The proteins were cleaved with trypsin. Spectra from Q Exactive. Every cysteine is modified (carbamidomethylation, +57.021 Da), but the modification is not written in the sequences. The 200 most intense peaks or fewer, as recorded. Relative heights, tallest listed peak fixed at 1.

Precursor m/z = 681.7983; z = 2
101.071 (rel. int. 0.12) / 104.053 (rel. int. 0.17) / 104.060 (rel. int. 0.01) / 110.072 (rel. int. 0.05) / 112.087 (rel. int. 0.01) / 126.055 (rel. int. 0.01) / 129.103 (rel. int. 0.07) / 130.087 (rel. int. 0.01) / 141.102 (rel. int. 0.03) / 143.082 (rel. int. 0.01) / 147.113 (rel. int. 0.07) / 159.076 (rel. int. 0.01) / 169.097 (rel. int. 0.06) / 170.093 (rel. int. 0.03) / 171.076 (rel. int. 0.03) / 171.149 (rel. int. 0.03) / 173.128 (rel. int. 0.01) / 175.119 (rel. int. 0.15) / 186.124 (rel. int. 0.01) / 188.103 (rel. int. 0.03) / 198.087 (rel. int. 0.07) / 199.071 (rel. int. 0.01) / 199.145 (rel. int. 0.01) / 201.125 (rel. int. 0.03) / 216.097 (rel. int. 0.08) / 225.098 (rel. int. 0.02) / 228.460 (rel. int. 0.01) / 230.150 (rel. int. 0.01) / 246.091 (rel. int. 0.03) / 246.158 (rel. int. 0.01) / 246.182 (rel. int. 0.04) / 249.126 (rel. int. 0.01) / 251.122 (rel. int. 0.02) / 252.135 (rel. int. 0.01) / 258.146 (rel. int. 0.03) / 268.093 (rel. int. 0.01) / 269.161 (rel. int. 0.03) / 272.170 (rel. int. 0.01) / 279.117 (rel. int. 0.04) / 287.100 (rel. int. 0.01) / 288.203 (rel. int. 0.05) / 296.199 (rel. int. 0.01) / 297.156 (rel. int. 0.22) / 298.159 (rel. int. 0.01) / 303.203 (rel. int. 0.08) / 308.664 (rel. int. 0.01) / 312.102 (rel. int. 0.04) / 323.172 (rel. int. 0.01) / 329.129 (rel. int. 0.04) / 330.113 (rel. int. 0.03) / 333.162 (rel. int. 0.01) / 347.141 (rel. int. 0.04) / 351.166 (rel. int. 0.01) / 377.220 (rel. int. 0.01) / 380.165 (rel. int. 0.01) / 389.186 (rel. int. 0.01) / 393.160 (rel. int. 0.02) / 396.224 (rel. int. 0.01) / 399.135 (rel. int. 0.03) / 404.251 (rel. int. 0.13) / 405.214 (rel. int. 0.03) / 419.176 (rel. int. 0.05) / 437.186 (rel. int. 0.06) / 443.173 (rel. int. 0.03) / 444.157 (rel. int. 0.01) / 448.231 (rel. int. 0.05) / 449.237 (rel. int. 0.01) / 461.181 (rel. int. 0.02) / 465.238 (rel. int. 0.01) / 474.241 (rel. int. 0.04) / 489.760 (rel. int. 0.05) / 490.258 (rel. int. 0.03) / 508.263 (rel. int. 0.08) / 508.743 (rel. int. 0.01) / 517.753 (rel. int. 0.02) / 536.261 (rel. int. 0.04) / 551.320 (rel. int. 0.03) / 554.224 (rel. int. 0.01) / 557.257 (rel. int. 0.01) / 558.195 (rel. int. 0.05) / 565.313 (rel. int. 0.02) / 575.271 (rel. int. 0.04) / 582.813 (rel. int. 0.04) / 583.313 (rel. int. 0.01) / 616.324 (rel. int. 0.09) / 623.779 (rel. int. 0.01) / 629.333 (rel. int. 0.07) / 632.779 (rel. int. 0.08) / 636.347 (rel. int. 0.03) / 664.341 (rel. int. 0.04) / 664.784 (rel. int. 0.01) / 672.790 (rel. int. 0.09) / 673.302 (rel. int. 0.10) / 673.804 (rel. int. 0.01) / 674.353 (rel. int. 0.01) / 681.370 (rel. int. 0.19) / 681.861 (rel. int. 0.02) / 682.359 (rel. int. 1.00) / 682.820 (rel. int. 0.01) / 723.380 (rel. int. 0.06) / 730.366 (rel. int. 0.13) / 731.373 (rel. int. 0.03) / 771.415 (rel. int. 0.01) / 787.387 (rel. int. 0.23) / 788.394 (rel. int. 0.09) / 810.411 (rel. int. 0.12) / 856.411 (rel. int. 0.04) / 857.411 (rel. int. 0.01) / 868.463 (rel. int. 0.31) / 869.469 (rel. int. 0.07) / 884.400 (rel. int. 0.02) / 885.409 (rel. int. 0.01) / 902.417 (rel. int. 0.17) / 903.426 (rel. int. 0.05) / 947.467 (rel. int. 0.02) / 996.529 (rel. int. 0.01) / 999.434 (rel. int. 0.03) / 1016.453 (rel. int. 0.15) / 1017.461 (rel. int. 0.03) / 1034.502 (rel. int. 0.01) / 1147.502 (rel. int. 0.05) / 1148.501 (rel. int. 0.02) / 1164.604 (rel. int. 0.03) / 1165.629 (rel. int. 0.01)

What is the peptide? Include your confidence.
QSMNN(+0.98)GGGPACLR
Est. probability: 0.99

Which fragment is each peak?
m/z 175.119: y(1)
m/z 288.203: y(2)
m/z 448.231: y(3)
m/z 616.324: y(5)
m/z 730.366: y(7)
m/z 787.387: y(8)
m/z 902.417: y(9)
m/z 1016.453: y(10)
m/z 1147.502: y(11)
m/z 216.097: b(2)
m/z 347.141: b(3)
m/z 461.181: b(4)
m/z 999.434: y(10)-NH3
m/z 198.087: b(2)-H2O
m/z 199.071: b(2)-NH3
m/z 329.129: b(3)-H2O
m/z 330.113: b(3)-NH3
m/z 443.173: b(4)-H2O
m/z 444.157: b(4)-NH3
m/z 558.195: b(5)-H2O
m/z 101.071: a(1)
m/z 188.103: a(2)
m/z 672.790: prec-H2O^2+
m/z 141.102: internal PA-CO
m/z 169.097: internal PA
m/z 246.091: internal MN
m/z 287.100: internal NN(+0.98)G
m/z 104.053: imm. M
m/z 112.087: imm. R-NH3
m/z 449.237: y(3) M+1
m/z 731.373: y(7) M+1
m/z 788.394: y(8) M+1
m/z 903.426: y(9) M+1
m/z 1017.461: y(10) M+1
m/z 1148.501: y(11) M+1

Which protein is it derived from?
N-succinylarginine dihydrolase (astB, Q1DDF6), residues 354 to 366.

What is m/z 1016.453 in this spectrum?
At m/z 1016.453 the ion is y(10), which denotes the last 10 residues (NNGGGPACLR), charge 1+.

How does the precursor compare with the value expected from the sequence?
Calculated m/z 681.7981 implies an error of +0.3 ppm.

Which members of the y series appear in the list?
y1, y2, y3, y5, y7, y8, y9, y10 and y11.